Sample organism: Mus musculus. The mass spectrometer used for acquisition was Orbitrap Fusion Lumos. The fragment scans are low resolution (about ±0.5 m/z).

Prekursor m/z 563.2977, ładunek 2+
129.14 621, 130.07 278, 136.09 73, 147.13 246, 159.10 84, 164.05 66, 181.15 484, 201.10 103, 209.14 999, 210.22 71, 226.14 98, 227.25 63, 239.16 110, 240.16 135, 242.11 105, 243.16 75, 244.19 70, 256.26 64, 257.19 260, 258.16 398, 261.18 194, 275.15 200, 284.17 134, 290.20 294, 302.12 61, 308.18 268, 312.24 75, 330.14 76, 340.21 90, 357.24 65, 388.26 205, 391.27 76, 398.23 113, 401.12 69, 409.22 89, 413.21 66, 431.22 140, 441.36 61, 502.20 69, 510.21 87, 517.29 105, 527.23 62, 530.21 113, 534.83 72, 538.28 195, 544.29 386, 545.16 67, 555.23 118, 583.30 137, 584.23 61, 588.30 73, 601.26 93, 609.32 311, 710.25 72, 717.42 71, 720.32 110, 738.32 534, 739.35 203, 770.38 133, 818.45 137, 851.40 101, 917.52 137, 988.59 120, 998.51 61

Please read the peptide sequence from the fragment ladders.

The uncharged mass of the precursor at m/z 563.2977 (2+) is 1124.581 Da.

y series, reading in from the C-terminus, initial value water plus a proton (19.018):
y1 147.13: +128.11 = K/Q
y2 275.15: +128.02 = K/Q
y3 388.26: +113.11 = L/I
y4 517.29: +129.03 = E
y5 588.30: +71.01 = A
y6 717.42: +129.12 = E
Last y ion to whole peptide (MH+): 408.17 = a stretch that the mass alone does not identify

Beginning at a proton (1.007), read the b ions from the N-terminus:
b? 409.22: +408.21 = a stretch that the mass alone does not identify
b? 538.28: +129.06 = E
b? 609.32: +71.04 = A
b? 738.32: +129.00 = E
b? 851.40: +113.08 = L/I
How far from the last b ion to MH+ minus water? 256.18 = a mass that would fit K/Q + K/Q

The steps fix [gap 408.21]EAEL(K/Q)(K/Q), where a mass stands for residues that they leave open. L stands for leucine or isoleucine, which have the same mass.

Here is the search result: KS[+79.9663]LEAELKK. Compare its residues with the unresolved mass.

KS[+79.9663]L weighs 408.177, for the gap of 408.21.
Peptide mass: 1124.584 Da (calculated).

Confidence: 99%
Ions assigned:
129.14 y1-H2O
147.13 y1
256.26 b5-H3PO4++
257.19 y2-H2O
258.16 y2-NH3
275.15 y2
388.26 y3
391.27 b3-H2O
409.22 b3
441.36 b8-H3PO4++
510.21 a4
517.29 y4
538.28 b4
588.30 y5
609.32 b5
710.25 a6
717.42 y6
720.32 b6-H2O
738.32 b6
739.35 b6 iso1
851.40 b7